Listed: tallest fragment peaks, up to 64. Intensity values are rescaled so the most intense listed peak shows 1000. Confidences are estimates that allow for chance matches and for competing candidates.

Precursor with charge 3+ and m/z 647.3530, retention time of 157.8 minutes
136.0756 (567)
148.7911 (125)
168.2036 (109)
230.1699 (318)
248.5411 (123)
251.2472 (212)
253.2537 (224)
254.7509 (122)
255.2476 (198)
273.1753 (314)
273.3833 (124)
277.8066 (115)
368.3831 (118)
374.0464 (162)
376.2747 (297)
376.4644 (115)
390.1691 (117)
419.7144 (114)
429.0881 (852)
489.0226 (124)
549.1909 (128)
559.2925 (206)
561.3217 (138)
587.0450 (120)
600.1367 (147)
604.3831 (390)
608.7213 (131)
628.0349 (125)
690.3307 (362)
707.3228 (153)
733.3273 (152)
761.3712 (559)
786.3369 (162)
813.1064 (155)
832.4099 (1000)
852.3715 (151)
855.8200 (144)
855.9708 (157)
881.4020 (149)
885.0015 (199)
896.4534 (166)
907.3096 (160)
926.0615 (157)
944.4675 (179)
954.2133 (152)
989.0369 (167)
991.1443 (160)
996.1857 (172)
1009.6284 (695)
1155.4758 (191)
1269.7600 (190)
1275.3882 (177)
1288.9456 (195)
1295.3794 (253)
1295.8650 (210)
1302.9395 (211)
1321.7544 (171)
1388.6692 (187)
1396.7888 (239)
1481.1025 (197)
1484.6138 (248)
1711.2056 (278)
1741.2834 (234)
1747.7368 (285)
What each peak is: 376.2747 (y1 +K[TMT6plex]), 604.3831 (y3 +VE), 559.2925 (b3 +[TMT6plex]-EEA), 690.3307 (b4 +M), 761.3712 (b5 +A), 832.4099 (b6 +A), 136.0756 (imm. Y), 230.1699 (intact tag)
Top hit: [TMT6plex]-EEAMAAYVELVEK[TMT6plex] - 0.95
Modified residues: a TMT 6/10/11-plex tag on the N-terminus and a TMT 6/10/11-plex tag on K13
Intensity explained: 26%
Source protein: Diazepam binding inhibitor, acyl-CoA binding protein (A0A3Q2GR28)
Residues: 67-79
Order not shown by the fragments: E1-A3, Y7-L10, V11-E12

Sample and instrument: Organism(s): Cyprinodon variegatus. Experimental condition: run type: fraction series; material: liver; sex: male; TMT mix: 5 ethinyl estradiol 100 ng/L pools and 5 solvent control (DMSO) pools; time: 7 days exposure. Digestion: trypsin. The spectra were recorded on LTQ Orbitrap Elite.